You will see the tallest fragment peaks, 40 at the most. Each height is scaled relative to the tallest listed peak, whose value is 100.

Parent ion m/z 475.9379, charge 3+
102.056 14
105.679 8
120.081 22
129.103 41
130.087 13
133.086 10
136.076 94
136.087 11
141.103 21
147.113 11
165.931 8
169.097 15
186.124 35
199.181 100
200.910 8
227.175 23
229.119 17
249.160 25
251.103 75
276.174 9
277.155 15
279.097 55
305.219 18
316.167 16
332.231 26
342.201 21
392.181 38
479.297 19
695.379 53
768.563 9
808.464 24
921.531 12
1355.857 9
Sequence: IIDYIISEFK[+57.0215]K
Reliability: probable
Precursor mass error: +0.2 ppm | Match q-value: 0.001 | From protein: Chaperone protein DnaK (dnaK, Q0K757) | Position in protein: 237-247 | Organism: Cupriavidus necator | Stretches of unproven order: S7-E8
Fragment annotation: 102.056: E immonium, 120.081: F immonium, 129.103: y1-H2O, 130.087: y1-NH3, 136.076: Y immonium, 147.113: y1, 199.181: a2, 227.175: b2, 229.119: internal ID, 249.160: internal YI-CO, 251.103: internal DY-CO, 277.155: internal YI, 279.097: internal DY, 332.231: y2, 342.201: b3, 392.181: internal IDY, 479.297: y3, 695.379: y5, 808.464: y6, 921.531: y7

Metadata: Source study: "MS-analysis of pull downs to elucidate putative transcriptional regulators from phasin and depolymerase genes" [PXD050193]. Species: Cupriavidus necator H16. Promoter pull-down assays with crude protein extracts of a Ralstonia eutropha (Cupriavidus necator) H16-derived PHA copolymer-producing strain were used to find putative transcriptional regulators of the phasin gene phaP1 and the depolymerase genes phaZ3 and phaZ5. Extracts came from the growth phase (24 h, basal PHA) and the PHA-accumulation phase (72 h) on canola oil. Biotinylated promoter DNA on streptavidin magnetic beads pulled down proteins from French-press lysates. Eluates were separated by SDS-PAGE, then in-gel reduced, alkylated and trypsin-digested, and desalted on C18 StageTips. Analysis used a 50 cm C18 nanoLC column on a Q Exactive HF, DDA top10 HCD. Conditions of this sample: strain: Re2058/pCB113 (derived from H16); material: promoter pull-down eluate from crude protein extract; medium: mineral salts medium with canola oil and urea; treatment: promoter DNA pull-down. Protein digestion was performed with trypsin. Data acquired on Q Exactive HF. Charge deconvolution was applied to those fragments whose charge was readable.